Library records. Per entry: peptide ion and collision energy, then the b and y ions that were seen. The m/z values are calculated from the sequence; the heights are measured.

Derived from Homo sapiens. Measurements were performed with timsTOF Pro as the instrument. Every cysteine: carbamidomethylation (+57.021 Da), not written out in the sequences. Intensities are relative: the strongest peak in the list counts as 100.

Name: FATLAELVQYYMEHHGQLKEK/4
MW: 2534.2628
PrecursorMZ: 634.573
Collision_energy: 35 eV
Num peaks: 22
276.155 66 y2
420.240 100 y7^2+
433.245 64 b4
504.282 32 b5
553.291 68 y9^2+
618.811 60 y10^2+
633.324 48 b6
700.343 26 y11^2+
702.414 51 y6
746.408 36 b7
781.875 46 y12^2+
839.473 27 y7
845.477 33 b8
845.904 65 y13^2+
895.438 6 y14^2+
951.980 99 y15^2+
976.532 28 y8
1016.501 17 y16^2+
1052.020 52 y17^2+
1236.615 51 y10
1399.679 6 y11
1562.742 30 y12

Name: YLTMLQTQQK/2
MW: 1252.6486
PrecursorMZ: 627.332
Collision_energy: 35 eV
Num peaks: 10
275.171 67 y2
378.202 88 b3
403.230 76 y3
504.278 76 y4
632.336 68 y5
745.420 60 y6
750.385 53 b6
876.461 42 y7
977.508 100 y8
979.492 37 b8

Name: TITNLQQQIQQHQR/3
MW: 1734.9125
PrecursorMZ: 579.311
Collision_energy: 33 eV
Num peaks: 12
303.178 59 y2
405.222 100 y6^2+
440.236 57 y3
568.295 39 y4
597.310 60 y9^2+
653.852 60 y10^2+
696.354 69 y5
761.398 91 y12^2+
809.438 56 y6
937.496 34 y7
1065.555 38 y8
1193.613 28 y9

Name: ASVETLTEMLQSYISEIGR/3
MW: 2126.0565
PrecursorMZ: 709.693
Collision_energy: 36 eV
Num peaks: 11
387.187 100 b4
488.235 54 b5
561.299 81 y5
583.314 20 y10^2+
601.319 61 b6
674.383 94 y6
702.367 70 b7
837.446 22 y7
924.479 67 y8
1052.537 53 y9
1453.688 10 b13

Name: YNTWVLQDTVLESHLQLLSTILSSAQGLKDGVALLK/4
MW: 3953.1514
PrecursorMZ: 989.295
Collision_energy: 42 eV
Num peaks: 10
272.197 97 y5^2+
278.114 45 b2
358.221 25 y7^2+
565.241 43 b4
664.309 52 b5
905.452 51 b7
1134.681 58 y22^2+
1171.605 84 b20^2+
1212.731 25 y12
1220.595 100 b10

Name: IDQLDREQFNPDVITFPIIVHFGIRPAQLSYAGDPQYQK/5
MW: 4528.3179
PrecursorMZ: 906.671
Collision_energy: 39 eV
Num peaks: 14
357.177 41 b3
630.304 65 b10^2+
663.346 51 y5
741.389 76 b6
785.878 62 b13^2+
835.394 72 y7
870.432 84 b7
892.944 94 b15^2+
946.487 80 y17^2+
1015.005 100 b17^2+
1020.021 25 y18^2+
1156.527 36 y10
1259.601 37 b10
1299.695 44 y23^2+

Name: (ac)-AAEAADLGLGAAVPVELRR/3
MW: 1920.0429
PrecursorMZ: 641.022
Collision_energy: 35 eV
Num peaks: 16
385.172 41 b4
456.209 45 b5
534.320 47 y10^2+
573.347 39 y4
590.862 41 y11^2+
619.372 72 y12^2+
672.415 29 y5
675.914 100 y13^2+
733.428 91 y14^2+
768.946 53 y15^2+
769.468 36 y6
804.465 17 y16^2+
868.986 59 y17^2+
1067.632 48 y10
1180.716 32 y11
1350.822 35 y13

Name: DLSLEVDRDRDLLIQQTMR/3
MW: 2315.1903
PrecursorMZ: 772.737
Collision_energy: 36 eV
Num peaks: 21
429.234 35 b4
558.277 64 b5
637.356 46 y10^2+
657.345 5 b6
657.818 100 b11^2+
663.324 27 y5
694.869 45 y11^2+
770.902 45 b13^2+
772.372 24 b7
776.408 40 y6
827.444 73 b14^2+
879.968 54 y14^2+
889.492 28 y7
891.473 31 b15^2+
928.473 27 b8
955.503 62 b16^2+
1002.576 16 y8
1006.026 12 b17^2+
1043.500 14 b9
1044.547 28 y17^2+
1117.603 7 y9

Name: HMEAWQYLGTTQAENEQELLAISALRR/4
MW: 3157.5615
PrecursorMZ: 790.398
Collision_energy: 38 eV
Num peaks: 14
328.136 56 b5^2+
398.149 81 b3
469.186 91 b4
655.266 56 b5
783.324 100 b6
821.450 56 y14^2+
856.968 73 y15^2+
920.997 28 y16^2+
946.388 49 b7
1022.045 85 y18^2+
1050.556 38 y19^2+
1059.472 57 b8
1107.098 48 y20^2+
1188.630 42 y21^2+